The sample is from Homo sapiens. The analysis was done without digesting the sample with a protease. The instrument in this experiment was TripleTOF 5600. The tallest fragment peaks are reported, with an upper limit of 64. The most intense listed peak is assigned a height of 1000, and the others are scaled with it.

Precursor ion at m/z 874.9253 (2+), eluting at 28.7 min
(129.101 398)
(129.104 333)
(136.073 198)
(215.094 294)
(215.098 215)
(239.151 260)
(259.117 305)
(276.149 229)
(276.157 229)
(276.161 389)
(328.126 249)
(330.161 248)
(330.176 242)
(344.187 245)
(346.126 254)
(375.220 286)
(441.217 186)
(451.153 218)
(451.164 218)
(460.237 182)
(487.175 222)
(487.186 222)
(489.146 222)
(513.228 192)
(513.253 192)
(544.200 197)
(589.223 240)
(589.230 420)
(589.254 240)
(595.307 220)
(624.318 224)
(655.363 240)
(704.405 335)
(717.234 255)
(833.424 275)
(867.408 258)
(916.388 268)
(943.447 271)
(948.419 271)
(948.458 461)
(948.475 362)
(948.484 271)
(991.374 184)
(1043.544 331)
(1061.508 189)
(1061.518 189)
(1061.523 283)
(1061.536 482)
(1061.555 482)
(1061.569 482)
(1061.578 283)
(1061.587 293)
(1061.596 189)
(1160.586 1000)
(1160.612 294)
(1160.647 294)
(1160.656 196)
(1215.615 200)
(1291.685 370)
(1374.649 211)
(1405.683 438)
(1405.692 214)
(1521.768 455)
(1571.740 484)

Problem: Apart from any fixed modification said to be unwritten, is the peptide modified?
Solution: No reportable modification.

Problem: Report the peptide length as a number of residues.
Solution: The peptide has 15 residues.

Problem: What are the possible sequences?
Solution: VDENMVIDETLDVKE
How sure: 0.99
Also possible: -

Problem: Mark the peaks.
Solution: 215.098 = b2; 276.157 = y2; 330.161 = internal TLD; 344.187 = internal ETL; 346.126 = internal DET; 375.220 = y3; 589.230 = b5; 833.424 = y7; 916.388 = b8; 948.458 = y8; 1043.544 = y9-H2O; 1061.536 = y9; 1160.612 = y10; 1374.649 = b12; 1405.692 = y12